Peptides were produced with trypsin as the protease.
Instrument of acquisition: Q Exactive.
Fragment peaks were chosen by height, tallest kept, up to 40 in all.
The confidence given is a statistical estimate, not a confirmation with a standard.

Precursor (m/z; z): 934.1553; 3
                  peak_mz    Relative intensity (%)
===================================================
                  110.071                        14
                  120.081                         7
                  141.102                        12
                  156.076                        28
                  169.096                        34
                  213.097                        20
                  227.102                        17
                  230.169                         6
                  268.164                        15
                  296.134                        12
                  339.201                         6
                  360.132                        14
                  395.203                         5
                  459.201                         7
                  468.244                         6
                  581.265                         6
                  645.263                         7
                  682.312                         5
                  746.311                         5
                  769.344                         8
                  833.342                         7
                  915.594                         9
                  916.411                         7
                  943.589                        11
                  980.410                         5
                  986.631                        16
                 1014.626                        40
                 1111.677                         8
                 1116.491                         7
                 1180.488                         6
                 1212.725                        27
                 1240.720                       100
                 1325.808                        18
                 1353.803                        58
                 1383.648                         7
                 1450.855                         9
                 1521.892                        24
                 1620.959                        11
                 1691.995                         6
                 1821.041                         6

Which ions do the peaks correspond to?
156.076 y(1), 213.097 y(2), 360.132 y(3), 459.201 y(4), 645.263 y(6), 746.311 y(7), 833.342 y(8), 980.410 y(9), 1180.488 y(11), 943.589 b(6), 1014.626 b(7), 1111.677 b(8), 1240.720 b(9), 1353.803 b(10), 1450.855 b(11), 1521.892 b(12), 1620.959 b(13), 1691.995 b(14), 1821.041 b(15), 296.134 y(3)-CH4SO, 395.203 y(4)-CH4SO, 581.265 y(6)-CH4SO, 682.312 y(7)-CH4SO, 769.344 y(8)-CH4SO, 916.411 y(9)-CH4SO, 1116.491 y(11)-CH4SO, 1383.648 y(14)-CH4SO, 915.594 a(6), 986.631 a(7), 1212.725 a(9), 1325.808 a(10), 141.102 internal AP-CO, 169.096 internal AP, 227.102 internal PE, 268.164 internal PAV, 339.201 internal PAVA, 468.244 internal PAVAE, 110.071 immonium H, 120.081 immonium F, 230.169 whole tag

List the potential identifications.
[TMT6plex]-LRPSFLAPELPAVAEFSTGEVM[Oxidation]GH
Estimated confidence: 99%

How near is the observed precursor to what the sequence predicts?
The calculated value is m/z 934.1562, and the resulting error is -1.0 ppm.

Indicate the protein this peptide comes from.
Trifunctional enzyme subunit beta, mitochondrial (NEMVEDRAFT_v1g120584, A7SJI9), residues 164 to 187.

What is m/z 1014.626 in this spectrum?
It is b(7) at m/z 1014.626: the first 7 residues (LRPSFLA), charge 1+.